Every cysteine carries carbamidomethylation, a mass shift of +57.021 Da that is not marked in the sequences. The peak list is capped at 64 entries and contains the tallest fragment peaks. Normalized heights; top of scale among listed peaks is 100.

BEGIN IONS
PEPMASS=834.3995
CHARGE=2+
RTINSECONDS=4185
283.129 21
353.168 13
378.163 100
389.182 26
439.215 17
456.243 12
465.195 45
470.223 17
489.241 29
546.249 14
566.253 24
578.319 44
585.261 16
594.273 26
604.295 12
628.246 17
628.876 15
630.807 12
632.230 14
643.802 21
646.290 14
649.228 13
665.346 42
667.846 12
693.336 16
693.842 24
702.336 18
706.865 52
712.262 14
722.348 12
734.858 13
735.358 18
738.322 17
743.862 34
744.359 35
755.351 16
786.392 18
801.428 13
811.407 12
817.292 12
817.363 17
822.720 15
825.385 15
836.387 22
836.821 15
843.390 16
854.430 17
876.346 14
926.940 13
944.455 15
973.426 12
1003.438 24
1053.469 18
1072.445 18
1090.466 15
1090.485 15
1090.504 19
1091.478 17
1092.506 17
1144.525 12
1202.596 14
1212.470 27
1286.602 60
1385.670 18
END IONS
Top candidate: KEPEAFDWSPVVTY (confidence 99%)
Mods: none | Elemental formula: C79H110N16O24 | Monoisotopic mass: 1666.7879 Da | Precursor error: -2.1 ppm | Intensity explained: 35% | Bond coverage: 8 of 13 | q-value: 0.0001 | Measured neutral mass: 1666.784 Da | Termini: one end was not made by the enzyme
Peak assignments: 1286.602 = b11, 578.319 = y5, 665.346 = y6, 744.359 = b13++ isotope, 743.862 = b13++, 594.273 = b10++, 693.842 = b12++ isotope, 1003.438 = b8, 643.802 = b11++, 283.129 = y2, 702.336 = b6, 1385.670 = b12, 735.358 = b13-NH3++, 817.363 = b7, 693.336 = b12++, 585.261 = b10-H2O++, 825.385 = precursor-H2O++, 1090.485 = b9, 734.858 = b13-H2O++

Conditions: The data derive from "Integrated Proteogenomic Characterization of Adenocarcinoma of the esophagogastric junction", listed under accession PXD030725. Organism(s): Homo sapiens. Digest: trypsin. Spectra from autoflex.